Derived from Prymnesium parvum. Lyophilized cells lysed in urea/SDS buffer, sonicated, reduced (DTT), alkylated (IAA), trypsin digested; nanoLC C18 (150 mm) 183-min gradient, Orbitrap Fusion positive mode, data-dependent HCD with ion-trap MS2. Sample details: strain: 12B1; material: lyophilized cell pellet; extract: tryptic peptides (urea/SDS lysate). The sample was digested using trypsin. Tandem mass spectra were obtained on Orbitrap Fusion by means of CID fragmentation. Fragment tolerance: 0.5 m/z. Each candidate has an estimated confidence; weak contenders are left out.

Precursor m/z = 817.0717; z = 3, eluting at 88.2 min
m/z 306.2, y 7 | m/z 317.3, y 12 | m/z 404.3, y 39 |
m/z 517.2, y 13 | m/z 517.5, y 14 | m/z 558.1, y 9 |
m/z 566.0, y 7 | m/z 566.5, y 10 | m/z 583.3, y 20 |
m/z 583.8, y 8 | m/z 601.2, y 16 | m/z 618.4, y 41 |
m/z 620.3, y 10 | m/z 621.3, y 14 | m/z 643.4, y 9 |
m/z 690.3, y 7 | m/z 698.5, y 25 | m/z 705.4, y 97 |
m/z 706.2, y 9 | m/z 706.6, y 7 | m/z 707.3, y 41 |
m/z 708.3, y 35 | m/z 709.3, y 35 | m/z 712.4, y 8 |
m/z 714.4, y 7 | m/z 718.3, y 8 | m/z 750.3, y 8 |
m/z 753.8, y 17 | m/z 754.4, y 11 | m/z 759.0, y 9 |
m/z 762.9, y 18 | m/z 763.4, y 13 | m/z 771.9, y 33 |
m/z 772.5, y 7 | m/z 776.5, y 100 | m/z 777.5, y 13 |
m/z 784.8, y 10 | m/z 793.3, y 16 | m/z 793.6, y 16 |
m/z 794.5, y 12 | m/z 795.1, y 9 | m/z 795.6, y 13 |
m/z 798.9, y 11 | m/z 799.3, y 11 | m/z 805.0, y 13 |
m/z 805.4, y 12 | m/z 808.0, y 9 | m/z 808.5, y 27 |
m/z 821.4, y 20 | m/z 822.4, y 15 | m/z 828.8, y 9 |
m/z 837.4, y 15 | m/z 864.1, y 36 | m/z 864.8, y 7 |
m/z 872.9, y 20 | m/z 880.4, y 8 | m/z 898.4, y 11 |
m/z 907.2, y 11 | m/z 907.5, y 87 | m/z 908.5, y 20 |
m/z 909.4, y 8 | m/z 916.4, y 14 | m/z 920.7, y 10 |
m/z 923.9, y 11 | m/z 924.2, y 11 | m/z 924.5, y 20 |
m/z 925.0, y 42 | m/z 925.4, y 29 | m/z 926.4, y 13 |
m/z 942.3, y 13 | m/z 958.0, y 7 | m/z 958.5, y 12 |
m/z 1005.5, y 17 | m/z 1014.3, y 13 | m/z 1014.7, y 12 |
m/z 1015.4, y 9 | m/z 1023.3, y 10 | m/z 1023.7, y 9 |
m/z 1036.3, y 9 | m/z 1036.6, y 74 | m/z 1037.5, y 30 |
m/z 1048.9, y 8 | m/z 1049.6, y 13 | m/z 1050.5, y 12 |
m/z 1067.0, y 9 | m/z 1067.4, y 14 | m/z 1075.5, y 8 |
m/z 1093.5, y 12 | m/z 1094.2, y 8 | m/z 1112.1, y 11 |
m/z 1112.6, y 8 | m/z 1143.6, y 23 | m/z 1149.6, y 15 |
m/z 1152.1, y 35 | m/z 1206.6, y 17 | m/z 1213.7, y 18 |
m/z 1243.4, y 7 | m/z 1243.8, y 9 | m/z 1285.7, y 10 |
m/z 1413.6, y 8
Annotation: 317.3 -> y3, 404.3 -> y4, 618.4 -> y6, 705.4 -> y7, 776.5 -> y8, 907.5 -> y9, 1036.6 -> y10, 1149.6 -> y11, 925.0 -> y18²⁺, 1413.6 -> b13, 707.3 -> b13²⁺, 771.9 -> b14²⁺, 837.4 -> b15²⁺, 872.9 -> b16²⁺, 1023.7 -> b19²⁺, 1067.4 -> b20²⁺, 1152.1 -> b22²⁺, 864.1 -> b16-H2O²⁺, 958.0 -> b18-H2O²⁺, 1014.7 -> b19-H2O²⁺, 698.5 -> b6 or b13-H2O²⁺, 706.2 -> y7 13C, 777.5 -> y8 13C, 908.5 -> y9 13C, 1037.5 -> y10 13C
Candidate sequences:
- EKNQTPISSEEGLEMASTISAVK - 99%
Mods: none | Precursor mass error: -4.9 ppm | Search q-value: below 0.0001 | Taxon: Prymnesium parvum | Order not shown by the fragments: E1-T5, P6-G12, T18-I19, A21-V22